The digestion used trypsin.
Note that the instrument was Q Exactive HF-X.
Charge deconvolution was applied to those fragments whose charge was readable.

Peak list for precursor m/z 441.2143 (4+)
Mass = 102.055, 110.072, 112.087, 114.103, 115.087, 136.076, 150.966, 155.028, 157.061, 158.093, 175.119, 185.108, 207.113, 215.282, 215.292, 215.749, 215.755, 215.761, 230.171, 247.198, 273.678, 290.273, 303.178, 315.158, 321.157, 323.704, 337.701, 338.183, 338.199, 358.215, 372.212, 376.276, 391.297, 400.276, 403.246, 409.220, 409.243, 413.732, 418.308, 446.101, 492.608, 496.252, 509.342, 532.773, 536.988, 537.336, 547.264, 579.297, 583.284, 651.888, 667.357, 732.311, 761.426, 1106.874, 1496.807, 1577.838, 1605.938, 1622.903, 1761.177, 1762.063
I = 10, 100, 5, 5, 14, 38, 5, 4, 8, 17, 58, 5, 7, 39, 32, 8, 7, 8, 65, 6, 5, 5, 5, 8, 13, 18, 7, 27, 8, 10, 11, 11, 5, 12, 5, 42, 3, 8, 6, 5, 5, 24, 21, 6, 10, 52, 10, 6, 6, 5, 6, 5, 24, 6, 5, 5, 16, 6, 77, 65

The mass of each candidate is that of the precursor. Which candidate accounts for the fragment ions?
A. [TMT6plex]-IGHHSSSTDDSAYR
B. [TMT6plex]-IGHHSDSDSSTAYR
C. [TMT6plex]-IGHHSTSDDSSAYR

Choice C ([TMT6plex]-IGHHSTSDDSSAYR). Matching the b and y ions to the spectrum gives 8 for A, 8 for B and 10 for C.

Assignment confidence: high
Peak labels: immonium H 110.072, whole tag 230.171, y1 175.119, b3 537.336, y3 409.220, immonium Y 136.076, y2 338.183, b5 761.426, y4 496.252, a3 509.342, y1-NH3 158.093, y2-NH3 321.157, b2 400.276, b5-H2O^2 372.212, b4^2 337.701, y5 583.284, b8^2 532.773, immonium R-NH3 112.087